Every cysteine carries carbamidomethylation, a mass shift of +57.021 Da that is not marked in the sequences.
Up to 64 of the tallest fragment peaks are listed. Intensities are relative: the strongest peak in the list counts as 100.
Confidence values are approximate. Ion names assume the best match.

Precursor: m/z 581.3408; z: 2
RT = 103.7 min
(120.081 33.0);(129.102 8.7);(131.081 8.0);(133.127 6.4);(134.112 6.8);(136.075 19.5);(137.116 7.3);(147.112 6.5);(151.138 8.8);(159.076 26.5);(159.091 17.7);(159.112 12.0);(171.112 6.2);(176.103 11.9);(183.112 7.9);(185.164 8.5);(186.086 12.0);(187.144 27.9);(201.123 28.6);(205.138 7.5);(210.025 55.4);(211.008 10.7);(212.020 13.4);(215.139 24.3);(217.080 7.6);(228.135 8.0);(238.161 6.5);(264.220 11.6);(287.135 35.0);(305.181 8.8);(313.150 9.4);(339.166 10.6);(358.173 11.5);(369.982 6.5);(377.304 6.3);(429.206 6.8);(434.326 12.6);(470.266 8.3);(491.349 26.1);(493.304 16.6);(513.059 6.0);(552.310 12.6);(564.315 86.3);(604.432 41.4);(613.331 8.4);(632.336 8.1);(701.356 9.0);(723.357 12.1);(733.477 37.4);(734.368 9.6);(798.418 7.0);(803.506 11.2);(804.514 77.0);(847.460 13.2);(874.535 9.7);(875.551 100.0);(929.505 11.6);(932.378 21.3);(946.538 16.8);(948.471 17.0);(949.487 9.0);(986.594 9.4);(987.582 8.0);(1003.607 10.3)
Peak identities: {"151.138": "y1 +K[Label:2H(4)]", "264.220": "y2 +L", "377.304": "y3 +L", "434.326": "y4 +G", "491.349": "y5 +G", "604.432": "y6 +L", "733.477": "y7 +E", "804.514": "y8 +A", "875.551": "y9 +A", "1003.607": "y10 +Q", "159.076": "b2 +TG", "287.135": "b3 +Q", "358.173": "b4 +A", "429.206": "b5 +A", "133.127": "y1-H2O", "134.112": "y1-NH3", "986.594": "y10-NH3", "493.304": "y10-H2O^2", "131.081": "a2", "171.112": "internal LG", "186.086": "internal GQ", "228.135": "internal LGG"}
Best hit: TGQAAELGGLLK[Label:2H(4)], very high, 99%
Modifications: a SILAC label on K12; Elemental formula: C50H84[2H]4N14O17; Intensity explained: 43%; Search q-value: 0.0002; Species: Homo sapiens; Neutral mass: 1160.667 Da; Residues whose order the peaks leave open: T1-G2

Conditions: The sample derives from Homo sapiens. Conditions of this sample: strain: HEK293T; material: cells; extract: FLAG pull-down of PP7-tagged RNA. Digested with trypsin. Fragmentation was carried out by HCD, with Orbitrap Fusion as the instrument.